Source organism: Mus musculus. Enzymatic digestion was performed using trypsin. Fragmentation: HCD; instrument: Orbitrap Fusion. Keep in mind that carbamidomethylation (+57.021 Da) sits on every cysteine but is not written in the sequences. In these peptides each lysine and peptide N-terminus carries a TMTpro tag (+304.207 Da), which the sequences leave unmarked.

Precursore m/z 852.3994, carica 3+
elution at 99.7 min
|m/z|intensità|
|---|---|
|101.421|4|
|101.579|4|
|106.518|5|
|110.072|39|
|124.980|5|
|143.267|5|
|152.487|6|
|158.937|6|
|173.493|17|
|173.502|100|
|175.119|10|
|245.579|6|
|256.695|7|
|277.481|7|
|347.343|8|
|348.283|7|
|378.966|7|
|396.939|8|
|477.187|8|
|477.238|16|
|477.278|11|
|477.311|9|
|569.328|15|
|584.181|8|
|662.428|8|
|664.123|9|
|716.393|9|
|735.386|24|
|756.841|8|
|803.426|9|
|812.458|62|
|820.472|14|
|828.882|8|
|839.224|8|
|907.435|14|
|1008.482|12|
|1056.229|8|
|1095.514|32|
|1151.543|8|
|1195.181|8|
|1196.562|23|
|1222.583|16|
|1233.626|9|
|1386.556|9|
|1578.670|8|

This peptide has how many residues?
Number of residues: 21.

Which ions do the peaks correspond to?
m/z 175.119: y1
m/z 735.386: y7
m/z 907.435: y9
m/z 1008.482: y10
m/z 1095.514: y11
m/z 1196.562: y12
m/z 569.328: b2
m/z 716.393: b3
m/z 803.426: b4
m/z 1151.543: b7
m/z 1222.583: b8
m/z 110.072: H immonium

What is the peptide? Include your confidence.
TYFSCTSAHTSTGDGTAMVTR - 0.99

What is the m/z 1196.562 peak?
At m/z 1196.562: y12, corresponding to the last 12 residues (TSTGDGTAMVTR), charge 1+.

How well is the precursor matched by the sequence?
Calculated m/z 852.3990 implies an error of +0.4 ppm.

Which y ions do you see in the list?
y1, y7, y9, y10, y11 and y12.